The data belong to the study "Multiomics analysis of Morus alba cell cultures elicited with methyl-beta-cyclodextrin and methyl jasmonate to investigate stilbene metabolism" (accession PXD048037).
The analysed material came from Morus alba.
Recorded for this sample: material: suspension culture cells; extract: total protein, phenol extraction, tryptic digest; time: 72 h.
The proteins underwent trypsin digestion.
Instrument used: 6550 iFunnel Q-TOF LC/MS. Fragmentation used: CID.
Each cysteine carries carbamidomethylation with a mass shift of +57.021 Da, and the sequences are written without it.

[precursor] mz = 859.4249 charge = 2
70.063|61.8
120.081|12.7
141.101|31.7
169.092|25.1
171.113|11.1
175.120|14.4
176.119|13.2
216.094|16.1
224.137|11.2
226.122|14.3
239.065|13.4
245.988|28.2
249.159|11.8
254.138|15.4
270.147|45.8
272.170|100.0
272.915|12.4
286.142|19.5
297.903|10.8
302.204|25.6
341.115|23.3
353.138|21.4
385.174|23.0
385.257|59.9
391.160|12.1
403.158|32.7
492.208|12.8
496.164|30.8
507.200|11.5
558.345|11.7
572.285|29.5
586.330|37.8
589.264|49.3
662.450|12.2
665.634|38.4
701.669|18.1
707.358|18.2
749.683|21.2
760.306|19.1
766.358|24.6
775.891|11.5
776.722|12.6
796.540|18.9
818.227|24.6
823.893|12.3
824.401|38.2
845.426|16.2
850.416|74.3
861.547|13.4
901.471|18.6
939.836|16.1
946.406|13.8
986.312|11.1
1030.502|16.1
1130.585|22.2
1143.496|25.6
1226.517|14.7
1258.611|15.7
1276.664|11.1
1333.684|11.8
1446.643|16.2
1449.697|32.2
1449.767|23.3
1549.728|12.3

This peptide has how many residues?
It has 16 residues.

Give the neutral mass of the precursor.
Using (m/z − 1.00728) × 2, the mass is 1716.835 Da.

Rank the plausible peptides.
* APTN[+0.9840]GFVEESQTAIPR (confident)

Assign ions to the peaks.
175.120 (y1), 272.170 (y2), 385.257 (y3), 901.471 (y8), 1030.502 (y9), 1276.664 (y11), 1333.684 (y12), 1549.728 (y14), 823.893 (y15++), 270.147 (b3), 385.174 (b4), 589.264 (b6), 946.406 (b9), 766.358 (y14-H2O++), 1143.496 (b11-H2O), 141.101 (a2), 850.416 (prec-H2O++), 70.063 (P immonium), 120.081 (F immonium)

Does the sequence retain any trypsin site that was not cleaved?
There are none.

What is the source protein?
Chalcone synthase 3 (CHS3, A0A0M3STX2), residues 2 to 17 (shared; other genes: 1).

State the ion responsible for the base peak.
It is y2 at m/z 272.170: the last 2 residues (PR), charge 1+.

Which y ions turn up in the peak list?
y1, y2, y3, y8, y9, y11, y12, y14 and y15.